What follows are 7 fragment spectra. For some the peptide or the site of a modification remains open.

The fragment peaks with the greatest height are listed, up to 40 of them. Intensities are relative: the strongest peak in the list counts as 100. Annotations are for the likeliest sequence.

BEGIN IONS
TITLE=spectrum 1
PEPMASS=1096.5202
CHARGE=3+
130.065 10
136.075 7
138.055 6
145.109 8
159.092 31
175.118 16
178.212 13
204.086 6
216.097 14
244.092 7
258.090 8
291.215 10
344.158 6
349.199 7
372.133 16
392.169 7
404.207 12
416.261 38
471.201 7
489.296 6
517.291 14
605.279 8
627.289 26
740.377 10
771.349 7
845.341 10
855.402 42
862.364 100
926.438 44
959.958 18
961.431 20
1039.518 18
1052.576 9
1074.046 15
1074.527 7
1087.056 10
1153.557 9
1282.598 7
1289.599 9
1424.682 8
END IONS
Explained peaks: no ion series assigned
Candidate sequences: not identified

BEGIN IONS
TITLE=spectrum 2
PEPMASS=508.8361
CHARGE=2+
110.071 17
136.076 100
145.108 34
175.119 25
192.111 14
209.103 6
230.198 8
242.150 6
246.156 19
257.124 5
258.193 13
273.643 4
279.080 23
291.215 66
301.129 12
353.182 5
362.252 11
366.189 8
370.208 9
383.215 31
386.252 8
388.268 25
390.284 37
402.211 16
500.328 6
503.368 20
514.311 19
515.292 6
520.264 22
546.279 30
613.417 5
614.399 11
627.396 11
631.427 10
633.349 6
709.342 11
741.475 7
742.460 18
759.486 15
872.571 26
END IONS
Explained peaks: no ion series assigned
Candidate sequences: no peptide assigned

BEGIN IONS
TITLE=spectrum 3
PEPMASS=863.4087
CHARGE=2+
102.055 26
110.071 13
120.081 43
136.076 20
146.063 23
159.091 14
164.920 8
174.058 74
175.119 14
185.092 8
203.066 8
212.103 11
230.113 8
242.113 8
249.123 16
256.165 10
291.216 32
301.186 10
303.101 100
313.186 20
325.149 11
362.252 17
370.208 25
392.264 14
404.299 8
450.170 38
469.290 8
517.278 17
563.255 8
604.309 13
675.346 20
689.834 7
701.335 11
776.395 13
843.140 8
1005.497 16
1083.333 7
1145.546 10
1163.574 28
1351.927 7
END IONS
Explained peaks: no ion series assigned
Candidate sequences: none found

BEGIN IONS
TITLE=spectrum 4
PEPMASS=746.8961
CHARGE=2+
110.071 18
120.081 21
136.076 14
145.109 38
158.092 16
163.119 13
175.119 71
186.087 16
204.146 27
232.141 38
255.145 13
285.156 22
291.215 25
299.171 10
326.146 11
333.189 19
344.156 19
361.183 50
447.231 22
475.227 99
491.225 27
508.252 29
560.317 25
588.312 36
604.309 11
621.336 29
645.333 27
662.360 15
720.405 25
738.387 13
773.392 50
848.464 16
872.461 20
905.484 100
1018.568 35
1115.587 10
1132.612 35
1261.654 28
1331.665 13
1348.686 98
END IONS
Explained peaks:
cleaved tag 145.109
y1-17 158.092
y1 175.119
y2 232.141
y3-17 344.156
y3 361.183
parent-17(2+) 738.387
b7-17 1115.587
b7 1132.612
b8 1261.654
Candidate sequences:
* (itraq4)-EK(itraq4)TQEVEEGR [possible, 40%]
* (itraq4)-ESELK(itraq4)QEEGR [unlikely, 20%]

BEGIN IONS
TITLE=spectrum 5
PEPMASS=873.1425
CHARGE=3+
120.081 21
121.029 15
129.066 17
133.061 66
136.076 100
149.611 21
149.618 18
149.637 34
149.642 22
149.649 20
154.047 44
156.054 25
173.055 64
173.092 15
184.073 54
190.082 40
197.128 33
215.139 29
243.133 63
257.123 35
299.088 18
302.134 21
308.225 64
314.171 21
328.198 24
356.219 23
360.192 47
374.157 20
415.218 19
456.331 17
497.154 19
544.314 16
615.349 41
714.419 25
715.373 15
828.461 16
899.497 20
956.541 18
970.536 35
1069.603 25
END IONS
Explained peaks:
imm. Y 136.076
y3 360.192
y8 899.497
y9 956.541
Candidate sequences:
* (ac)-MSVLYPSLEDLK(itraq4)VGQVIQAQGR [possible, 40%]

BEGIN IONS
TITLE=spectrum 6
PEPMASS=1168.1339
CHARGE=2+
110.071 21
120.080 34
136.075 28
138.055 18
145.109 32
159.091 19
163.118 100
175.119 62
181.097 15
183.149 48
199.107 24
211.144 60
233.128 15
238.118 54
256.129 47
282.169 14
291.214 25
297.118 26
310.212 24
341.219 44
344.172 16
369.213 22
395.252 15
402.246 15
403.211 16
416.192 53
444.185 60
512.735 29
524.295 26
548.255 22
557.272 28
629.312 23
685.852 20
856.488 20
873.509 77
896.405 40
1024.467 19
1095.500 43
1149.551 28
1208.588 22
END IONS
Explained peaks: no ion series assigned
Candidate sequences: unassigned

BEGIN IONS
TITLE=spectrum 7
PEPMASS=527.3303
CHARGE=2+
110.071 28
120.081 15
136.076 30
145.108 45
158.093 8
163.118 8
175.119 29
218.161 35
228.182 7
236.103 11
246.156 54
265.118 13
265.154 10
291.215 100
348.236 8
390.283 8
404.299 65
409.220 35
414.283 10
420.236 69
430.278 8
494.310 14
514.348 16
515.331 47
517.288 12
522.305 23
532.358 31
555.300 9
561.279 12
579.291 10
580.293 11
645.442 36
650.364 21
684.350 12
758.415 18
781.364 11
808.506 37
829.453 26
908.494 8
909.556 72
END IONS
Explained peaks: no ion series assigned
Candidate sequences: unidentified

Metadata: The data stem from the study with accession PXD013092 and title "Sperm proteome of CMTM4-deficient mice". Sample organism: Mus musculus. Proteolysis was carried out with trypsin. MS/MS acquired on Q Exactive.